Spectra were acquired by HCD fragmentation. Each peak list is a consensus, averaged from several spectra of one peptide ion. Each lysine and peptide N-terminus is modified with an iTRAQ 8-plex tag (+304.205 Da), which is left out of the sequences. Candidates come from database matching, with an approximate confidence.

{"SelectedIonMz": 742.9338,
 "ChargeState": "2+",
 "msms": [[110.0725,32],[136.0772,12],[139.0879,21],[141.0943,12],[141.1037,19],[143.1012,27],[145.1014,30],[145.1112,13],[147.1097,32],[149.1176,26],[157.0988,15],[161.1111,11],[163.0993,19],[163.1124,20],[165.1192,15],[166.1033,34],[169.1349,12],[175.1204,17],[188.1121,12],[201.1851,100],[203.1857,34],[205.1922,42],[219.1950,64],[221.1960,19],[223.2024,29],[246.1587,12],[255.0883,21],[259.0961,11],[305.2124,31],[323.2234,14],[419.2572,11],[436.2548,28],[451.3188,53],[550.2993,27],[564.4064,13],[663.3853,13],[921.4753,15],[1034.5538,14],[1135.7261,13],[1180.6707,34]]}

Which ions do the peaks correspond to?
y1+ +K = 451.3188, y2+ +L = 564.4064, b1+ +M = 436.2548, b2+ +N = 550.2993, b3+ +I = 663.3853, b5+ +EE = 921.4753, b6+ +L = 1034.5538, tag ion = 305.2124

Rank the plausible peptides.
MNIEELK
Chance of being right: 0.99